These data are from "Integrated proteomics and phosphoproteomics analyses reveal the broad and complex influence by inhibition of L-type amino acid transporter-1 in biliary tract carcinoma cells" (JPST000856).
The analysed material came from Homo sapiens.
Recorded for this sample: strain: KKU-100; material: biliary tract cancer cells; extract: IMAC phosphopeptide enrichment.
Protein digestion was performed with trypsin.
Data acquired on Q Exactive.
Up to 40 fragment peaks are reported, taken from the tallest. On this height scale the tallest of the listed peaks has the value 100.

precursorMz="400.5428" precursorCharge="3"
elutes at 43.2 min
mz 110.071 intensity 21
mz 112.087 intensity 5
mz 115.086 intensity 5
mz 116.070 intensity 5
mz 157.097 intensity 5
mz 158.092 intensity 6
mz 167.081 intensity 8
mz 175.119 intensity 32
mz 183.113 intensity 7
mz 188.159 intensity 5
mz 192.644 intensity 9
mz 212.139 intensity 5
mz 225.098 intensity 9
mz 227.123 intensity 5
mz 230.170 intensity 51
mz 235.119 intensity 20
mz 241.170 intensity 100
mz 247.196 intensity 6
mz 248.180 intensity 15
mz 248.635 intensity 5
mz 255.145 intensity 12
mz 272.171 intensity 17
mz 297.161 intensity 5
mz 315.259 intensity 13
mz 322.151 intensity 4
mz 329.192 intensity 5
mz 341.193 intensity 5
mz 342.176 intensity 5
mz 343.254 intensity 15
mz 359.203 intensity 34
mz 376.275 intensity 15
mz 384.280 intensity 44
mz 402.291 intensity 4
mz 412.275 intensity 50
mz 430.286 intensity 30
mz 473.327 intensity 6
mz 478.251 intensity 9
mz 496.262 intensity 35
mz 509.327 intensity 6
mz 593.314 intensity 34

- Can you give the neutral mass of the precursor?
  In daltons, 1198.607, from (m/z − 1.00728) × 3.

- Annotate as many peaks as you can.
  175.119,y1
272.171,y2
359.203,y3
496.262,y4
248.635,y4^2+
593.314,y5
297.161,y5^2+
343.254,b1
158.092,y1-NH3
255.145,y2-NH3
341.193,y3-H2O
342.176,y3-NH3
478.251,y4-H2O
412.275,b2-H3PO4
509.327,b3-H3PO4
315.259,a1
225.098,internal HS
235.119,internal PH
322.151,internal PHS
110.071,imm. H
112.087,imm. R-NH3
230.170,cleaved tag

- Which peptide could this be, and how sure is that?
  (+229.16)-LS(+79.97)PPHSPR
Match confidence: 99%
Runners-up: none

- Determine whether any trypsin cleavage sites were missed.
  Zero.

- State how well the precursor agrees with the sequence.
  The calculated m/z equals 400.5427; accordingly, the error equals +0.3 ppm.